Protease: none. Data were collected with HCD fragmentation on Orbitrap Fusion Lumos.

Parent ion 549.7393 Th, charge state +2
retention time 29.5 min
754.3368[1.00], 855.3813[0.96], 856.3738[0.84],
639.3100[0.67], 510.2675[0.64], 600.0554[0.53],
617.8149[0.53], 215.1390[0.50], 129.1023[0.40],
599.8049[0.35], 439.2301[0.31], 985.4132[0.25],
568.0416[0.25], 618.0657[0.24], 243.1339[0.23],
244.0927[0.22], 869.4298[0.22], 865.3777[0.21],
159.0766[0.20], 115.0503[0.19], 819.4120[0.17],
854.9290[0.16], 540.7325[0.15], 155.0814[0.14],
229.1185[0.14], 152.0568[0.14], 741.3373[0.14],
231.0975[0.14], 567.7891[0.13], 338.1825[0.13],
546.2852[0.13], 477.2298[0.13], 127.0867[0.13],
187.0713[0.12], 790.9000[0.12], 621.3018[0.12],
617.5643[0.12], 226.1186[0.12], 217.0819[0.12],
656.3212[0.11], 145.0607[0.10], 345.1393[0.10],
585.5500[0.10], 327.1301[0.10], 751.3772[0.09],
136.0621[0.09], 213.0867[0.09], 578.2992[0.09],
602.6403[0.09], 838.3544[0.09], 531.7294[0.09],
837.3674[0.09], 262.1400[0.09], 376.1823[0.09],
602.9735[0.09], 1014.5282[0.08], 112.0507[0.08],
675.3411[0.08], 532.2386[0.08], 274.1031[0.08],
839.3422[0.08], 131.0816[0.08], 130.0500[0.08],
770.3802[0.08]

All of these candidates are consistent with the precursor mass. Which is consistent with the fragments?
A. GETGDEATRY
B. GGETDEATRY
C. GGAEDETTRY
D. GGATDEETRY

(B)

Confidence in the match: secure, 99%
Annotation: 754.3368: y6+, 855.3813: y7+, 639.3100: y5+, 510.2675: y4+, 439.2301: y3+, 244.0927: b3+, 115.0503: b2+, 540.7325: prec-H2O++, 338.1825: y2+, 621.3018: y5-H2O+, 345.1393: b4+, 327.1301: b4-H2O+, 838.3544: y7-NH3+, 837.3674: y7-H2O+